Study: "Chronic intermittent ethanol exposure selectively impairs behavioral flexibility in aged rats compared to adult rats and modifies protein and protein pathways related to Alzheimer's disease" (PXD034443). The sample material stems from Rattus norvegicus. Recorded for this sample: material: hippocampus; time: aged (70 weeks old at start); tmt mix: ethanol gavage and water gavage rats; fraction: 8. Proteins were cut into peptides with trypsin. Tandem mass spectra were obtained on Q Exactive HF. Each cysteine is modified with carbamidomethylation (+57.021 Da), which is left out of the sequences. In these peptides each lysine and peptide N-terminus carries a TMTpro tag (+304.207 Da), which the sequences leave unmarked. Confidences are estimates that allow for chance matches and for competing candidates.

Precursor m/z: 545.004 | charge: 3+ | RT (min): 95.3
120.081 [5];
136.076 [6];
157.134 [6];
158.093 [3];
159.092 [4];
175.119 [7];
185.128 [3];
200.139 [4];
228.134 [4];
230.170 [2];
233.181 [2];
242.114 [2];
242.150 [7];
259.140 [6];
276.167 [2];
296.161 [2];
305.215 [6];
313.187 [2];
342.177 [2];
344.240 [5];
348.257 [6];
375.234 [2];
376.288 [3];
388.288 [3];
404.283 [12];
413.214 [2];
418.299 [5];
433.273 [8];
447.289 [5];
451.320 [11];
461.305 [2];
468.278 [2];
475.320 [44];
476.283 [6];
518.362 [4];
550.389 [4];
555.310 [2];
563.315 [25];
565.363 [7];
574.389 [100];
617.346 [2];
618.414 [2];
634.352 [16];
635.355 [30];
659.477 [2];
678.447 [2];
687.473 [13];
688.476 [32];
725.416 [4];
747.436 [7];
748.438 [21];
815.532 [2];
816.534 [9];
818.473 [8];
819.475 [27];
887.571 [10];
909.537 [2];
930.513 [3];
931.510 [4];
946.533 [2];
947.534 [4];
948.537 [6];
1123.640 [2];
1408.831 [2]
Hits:
1. VAVLQALASTVTR (confident, 99%)
Chemical formula: C66[13C]7H130N18[15N]2O21 | Intensity explained: 52% | From protein: Small ribosomal subunit protein mS39 (Ptcd3, A0A8I6ANU2) | Position in protein: 93-105 | Protein's organism: Rattus norvegicus | Measured neutral mass: 1631.990 Da | Residues whose order the peaks leave open: none
Annotated peaks: b3 (574.39), b2 (475.32), y5 (563.32), y6 (634.35), b4 (687.47), b1 (404.28), y8 (818.47), y7 (747.44), y1 (175.12), int(LQ) (242.15), int(AL-CO) (157.13), y2-NH3 (259.14), y4 (476.28), cleaved tag (305.22), int(AL) (185.13), a1 (376.29), y1-NH3 (158.09), y2 (276.17), b5 (815.53), y3 (375.23), y9 (946.53), int(LQA) (313.19), a4 (659.48)